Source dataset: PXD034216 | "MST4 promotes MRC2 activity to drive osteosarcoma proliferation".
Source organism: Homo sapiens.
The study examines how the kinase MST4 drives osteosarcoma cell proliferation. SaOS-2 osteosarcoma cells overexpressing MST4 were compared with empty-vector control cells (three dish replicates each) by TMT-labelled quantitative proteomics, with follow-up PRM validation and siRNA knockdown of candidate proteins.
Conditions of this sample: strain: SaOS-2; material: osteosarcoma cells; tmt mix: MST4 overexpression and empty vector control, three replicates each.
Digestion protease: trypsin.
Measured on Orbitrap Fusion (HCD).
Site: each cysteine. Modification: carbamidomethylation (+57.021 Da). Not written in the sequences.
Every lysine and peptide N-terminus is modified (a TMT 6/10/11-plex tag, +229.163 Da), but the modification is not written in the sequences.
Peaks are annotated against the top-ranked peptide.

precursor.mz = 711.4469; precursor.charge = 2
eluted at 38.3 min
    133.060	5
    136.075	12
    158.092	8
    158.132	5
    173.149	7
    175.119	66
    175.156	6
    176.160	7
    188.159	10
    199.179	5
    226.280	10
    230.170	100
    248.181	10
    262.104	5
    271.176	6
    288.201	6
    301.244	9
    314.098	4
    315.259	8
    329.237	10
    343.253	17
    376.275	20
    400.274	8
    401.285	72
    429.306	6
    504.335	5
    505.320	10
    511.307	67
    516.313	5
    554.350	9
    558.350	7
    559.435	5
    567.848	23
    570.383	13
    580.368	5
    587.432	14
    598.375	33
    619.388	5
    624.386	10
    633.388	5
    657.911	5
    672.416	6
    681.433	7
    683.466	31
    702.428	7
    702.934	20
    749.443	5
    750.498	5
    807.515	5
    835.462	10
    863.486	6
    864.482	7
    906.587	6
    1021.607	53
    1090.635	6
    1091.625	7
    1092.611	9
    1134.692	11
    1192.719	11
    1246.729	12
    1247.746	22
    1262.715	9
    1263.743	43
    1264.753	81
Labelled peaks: y1 = 175.119, y2 = 288.201, y3 = 401.285, y4 = 516.313, y6 = 672.416, y7 = 835.462, b1 = 587.432, b2 = 750.498, b3 = 807.515, b4 = 906.587, b5 = 1021.607, b5^2 = 511.307, b6 = 1134.692, b6^2 = 567.848, b7^2 = 624.386, y1-17 = 158.092, y2-17 = 271.176, a1 = 559.435, parent-17^2 = 702.934, immonium Y = 136.075, tag ion = 230.170
Candidates, best first:
* KYGVDLIR 99%
Mods: only the fixed ones | Intensity explained: 50% | Species: Homo sapiens | Neutral mass: 1420.879 Da | Order not fixed by the main ion series: none